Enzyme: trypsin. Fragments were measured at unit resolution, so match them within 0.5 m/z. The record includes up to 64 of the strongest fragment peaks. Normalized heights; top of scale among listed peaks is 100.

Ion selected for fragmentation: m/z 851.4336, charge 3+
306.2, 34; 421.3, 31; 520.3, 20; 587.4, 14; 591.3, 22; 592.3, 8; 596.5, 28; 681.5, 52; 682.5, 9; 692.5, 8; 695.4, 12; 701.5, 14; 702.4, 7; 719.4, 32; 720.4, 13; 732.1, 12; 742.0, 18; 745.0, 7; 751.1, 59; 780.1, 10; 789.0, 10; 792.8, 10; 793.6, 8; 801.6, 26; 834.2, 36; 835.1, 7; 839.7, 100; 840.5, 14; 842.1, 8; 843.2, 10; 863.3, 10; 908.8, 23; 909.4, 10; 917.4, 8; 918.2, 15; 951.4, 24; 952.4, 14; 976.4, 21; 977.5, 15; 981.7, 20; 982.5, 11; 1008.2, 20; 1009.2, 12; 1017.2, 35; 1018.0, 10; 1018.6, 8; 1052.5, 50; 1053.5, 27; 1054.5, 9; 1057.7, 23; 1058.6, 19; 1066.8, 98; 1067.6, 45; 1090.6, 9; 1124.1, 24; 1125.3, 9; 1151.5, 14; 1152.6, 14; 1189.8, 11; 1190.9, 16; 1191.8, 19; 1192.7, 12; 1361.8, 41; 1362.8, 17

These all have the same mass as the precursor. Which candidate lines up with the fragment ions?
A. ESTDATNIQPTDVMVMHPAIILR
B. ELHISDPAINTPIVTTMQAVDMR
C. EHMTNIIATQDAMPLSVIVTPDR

B.

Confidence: 0.99
Ions assigned:
mz,ion
306.2,y2+
421.3,y3+
520.3,y4+
587.4,b11-H2O++
591.3,y5+
592.3,y5+ isotope
596.5,b11++
681.5,y12++
692.5,b13-H2O++
695.4,b6+
701.5,b13++ or y6-H2O+
719.4,y6+
720.4,y6+ isotope
732.1,y13++
742.0,b14-H2O++
751.1,b14++
789.0,y14++
801.6,b15++
843.2,b16-H2O++
863.3,b8+
917.4,b17++
951.4,y8+
952.4,y8+ isotope
976.4,b9+
977.5,b9+ isotope
981.7,b18++
1008.2,b19-H2O++
1017.2,b19++
1052.5,y9+
1053.5,y9+ isotope
1057.7,b20-H2O++
1066.8,b20++
1090.6,b10+
1124.1,b21++
1151.5,y10+
1189.8,b22++
1191.8,b11+
1192.7,b11+ isotope
1361.8,y12+
1362.8,y12+ isotope